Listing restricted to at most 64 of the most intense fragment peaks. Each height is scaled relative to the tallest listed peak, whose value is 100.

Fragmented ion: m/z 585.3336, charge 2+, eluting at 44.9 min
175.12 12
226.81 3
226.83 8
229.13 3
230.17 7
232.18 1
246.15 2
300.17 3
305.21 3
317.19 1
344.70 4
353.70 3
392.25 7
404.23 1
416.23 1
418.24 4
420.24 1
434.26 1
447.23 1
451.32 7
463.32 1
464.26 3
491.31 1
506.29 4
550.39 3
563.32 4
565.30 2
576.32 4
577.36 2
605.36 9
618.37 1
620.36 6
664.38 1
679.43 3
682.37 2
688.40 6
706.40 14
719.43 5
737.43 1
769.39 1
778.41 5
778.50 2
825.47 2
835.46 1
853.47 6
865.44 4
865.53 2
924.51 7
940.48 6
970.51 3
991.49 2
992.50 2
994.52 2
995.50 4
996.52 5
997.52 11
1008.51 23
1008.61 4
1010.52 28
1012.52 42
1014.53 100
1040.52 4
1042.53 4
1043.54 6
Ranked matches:
#1 (+304.21)-SGGVTFAAR [99%]
Modified residues: a TMTpro tag on the N-terminus | Chemical formula: C45[13C]7H85N13[15N]2O15 | Precursor error: +0.1 ppm | Share of listed intensity explained: 23% | Bond coverage: 7 of 8 | Residues whose order the peaks leave open: none
What each peak is: y(1) 175.12 | y(2) 246.15 | y(3) 317.19 | y(4) 464.26 | y(5) 565.30 | y(6) 664.38 | y(8) 778.41 | b(1) 392.25 | b(3) 506.29 | b(4) 605.36 | b(5) 706.40 | b(6) 853.47 | b(7) 924.51 | y(2)-NH3 229.13 | y(3)-NH3 300.17 | y(4)-NH3 447.23 | b(5)-H2O 688.40 | b(6)-H2O 835.46 | a(4) 577.36 | a(6) 825.47 | precursor-H2O 2+ 576.32 | tag ion 305.21

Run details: The proteins were cleaved with trypsin. What were the spectra measured on? Orbitrap Fusion Lumos.